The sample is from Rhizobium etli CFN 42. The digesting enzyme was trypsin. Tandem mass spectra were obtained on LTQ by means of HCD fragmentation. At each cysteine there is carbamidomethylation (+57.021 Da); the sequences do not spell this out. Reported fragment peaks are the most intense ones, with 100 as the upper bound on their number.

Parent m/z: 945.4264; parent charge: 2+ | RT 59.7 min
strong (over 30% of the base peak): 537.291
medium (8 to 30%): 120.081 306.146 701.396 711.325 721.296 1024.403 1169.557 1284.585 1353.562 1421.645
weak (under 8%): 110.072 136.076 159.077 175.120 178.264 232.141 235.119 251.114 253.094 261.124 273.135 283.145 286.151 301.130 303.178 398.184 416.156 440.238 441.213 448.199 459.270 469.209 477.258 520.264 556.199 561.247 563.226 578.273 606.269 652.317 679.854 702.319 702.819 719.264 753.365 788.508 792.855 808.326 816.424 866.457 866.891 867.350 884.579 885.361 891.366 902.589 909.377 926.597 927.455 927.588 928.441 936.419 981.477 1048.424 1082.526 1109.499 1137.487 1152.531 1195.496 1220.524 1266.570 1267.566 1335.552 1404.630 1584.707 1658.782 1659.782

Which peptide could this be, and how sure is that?
SAFYHDSTDITDPHQR
Match confidence: 0.99
Also possible: none in contention

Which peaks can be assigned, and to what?
immonium H 110.072 | immonium F 120.081 | immonium Y 136.076 | b2 159.077 | y1 175.120 | int(PH) 235.119 | int(HD) 253.094 | int(YH-28) 273.135 | y2-17 286.151 | int(YH) 301.130 | y2 303.178 | b3 306.146 | int(YHD) 416.156 | y3 440.238 | a4 441.213 | int(FYH) 448.199 | b4 469.209 | y4-17 520.264 | y4 537.291 | int(FYHD) 563.226 | a5 578.273 | b5 606.269 | y5 652.317 | y12-18^2 702.319 | y12-18^2 isotope 702.819 | y12^2 711.325 | b6 721.296 | y6 753.365 | y13^2 792.855 | b7 808.326 | y7 866.457 | b8-18 891.366 | b8 909.377 | prec-18^2 936.419 | y8 981.477 | b9 1024.403 | y9 1082.526 | a10 1109.499 | b10 1137.487 | y10-17 1152.531 | y10 1169.557 | b11-18 1220.524 | y11-18 1266.570 | y11-17 1267.566 | y11 1284.585 | b12-18 1335.552 | b12 1353.562 | y12 1421.645 | y13 1584.707

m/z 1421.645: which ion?
Ion: y12. m/z: 1421.645. Corresponds to the last 12 residues (HDSTDITDPHQR), charge 1+.